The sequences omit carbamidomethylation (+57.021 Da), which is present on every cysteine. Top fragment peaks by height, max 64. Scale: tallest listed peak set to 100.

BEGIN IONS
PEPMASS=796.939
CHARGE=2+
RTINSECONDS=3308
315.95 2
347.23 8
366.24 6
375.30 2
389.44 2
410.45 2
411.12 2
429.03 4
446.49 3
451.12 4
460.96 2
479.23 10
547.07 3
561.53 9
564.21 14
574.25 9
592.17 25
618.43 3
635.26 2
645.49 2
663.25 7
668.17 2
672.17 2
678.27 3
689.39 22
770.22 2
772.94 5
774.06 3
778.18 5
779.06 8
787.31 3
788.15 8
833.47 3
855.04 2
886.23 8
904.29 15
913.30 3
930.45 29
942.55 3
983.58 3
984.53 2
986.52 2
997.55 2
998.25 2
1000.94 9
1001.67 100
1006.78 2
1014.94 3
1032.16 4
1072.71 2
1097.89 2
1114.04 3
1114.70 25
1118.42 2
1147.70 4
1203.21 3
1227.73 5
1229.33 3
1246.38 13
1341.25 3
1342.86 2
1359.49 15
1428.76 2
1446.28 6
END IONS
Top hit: YSDLIAQIQDVLSK
Certainty: 90%
Calculated monoisotopic mass: 1591.8457 Da
Backbone bonds with an ion: 9 of 13
Peak identities:
y(3): 347.23
b(3): 366.24
y(4): 446.49
a(4): 451.12
b(4): 479.23
y(5): 561.53
a(5): 564.21
b(5)-H2O: 574.25
b(5): 592.17
a(6): 635.26
b(6): 663.25
y(6): 689.39
parent-H2O^2: 788.15
b(8): 904.29
y(8): 930.45
y(9)-H2O: 983.58
y(9): 1001.67
y(10): 1114.70
b(10): 1147.70
y(11): 1227.73
b(11): 1246.38
b(12): 1359.49
b(13)-H2O: 1428.76

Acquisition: Species listed for the study: Acetobacterium wieringae and Anaerotignum neopropionicum DSM 3847. Experimental condition: strain: Acetobacterium wieringae strain JM + Anaerotignum neopropionicum DSM 3847; material: cell pellet; treatment: carbon monoxide with 20 mM acetate; medium: basal medium with 1 mM formate, 0.1 g/L yeast extract, 20 mM acetate, CO/N2/CO2 (50:30:20) headspace; time: day 15; extract: SDS lysate, in-gel trypsin digest; fraction: gel slice 1. Protease used: trypsin. Instrument: LTQ Orbitrap; fragmentation: CID. Fragment masses are of low resolution, good to about 0.5 m/z.